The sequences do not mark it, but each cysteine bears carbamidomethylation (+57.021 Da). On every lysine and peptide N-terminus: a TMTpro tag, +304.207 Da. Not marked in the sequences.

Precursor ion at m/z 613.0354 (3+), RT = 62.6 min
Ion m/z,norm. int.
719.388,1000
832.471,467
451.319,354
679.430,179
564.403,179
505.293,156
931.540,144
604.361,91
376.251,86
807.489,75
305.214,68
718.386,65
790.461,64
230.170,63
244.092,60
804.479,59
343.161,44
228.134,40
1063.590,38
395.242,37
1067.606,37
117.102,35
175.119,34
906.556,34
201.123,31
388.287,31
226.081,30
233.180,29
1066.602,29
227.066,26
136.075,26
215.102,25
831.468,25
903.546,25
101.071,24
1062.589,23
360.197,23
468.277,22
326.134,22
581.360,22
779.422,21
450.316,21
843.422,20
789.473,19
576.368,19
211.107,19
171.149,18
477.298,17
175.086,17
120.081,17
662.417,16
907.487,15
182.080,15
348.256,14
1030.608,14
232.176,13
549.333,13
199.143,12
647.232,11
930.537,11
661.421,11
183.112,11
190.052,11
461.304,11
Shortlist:
1. AEVDLVVQDLK, probability 99%
Modified residues: only the fixed ones; Formula: C70[13C]14H143N15[15N]4O25; Precursor error: -0.5 ppm; Bonds covered: 10 of 10; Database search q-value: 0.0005; Protein's organism: Homo sapiens; Measured neutral mass: 1836.084 Da
Peak assignments: 101.071 [imm Q], 171.149 [VV-CO internal], 199.143 [VV internal], 215.102 [VD internal], 228.134 [VQ internal], 244.092 [QD internal], 305.214 [tag ion], 343.161 [VQD internal], 348.256 [a1+], 376.251 [b1+], 395.242 [y4-H2O++], 451.319 [y1+], 477.298 [a2+], 505.293 [b2+], 564.403 [y2+], 576.368 [a3+], 604.361 [b3+], 661.421 [y3-H2O+], 679.430 [y3+], 719.388 [b4+], 789.473 [y4-H2O+], 790.461 [y4-NH3+], 804.479 [a5+], 807.489 [y4+], 832.471 [b5+], 903.546 [a6+], 906.556 [y5+], 931.540 [b6+], 1030.608 [b7+]

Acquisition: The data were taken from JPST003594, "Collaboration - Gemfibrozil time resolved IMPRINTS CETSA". The biological material was derived from Homo sapiens. The sample: strain: PC3; fraction: 8. The digesting enzyme was trypsin. Which instrument and fragmentation? Q Exactive and HCD.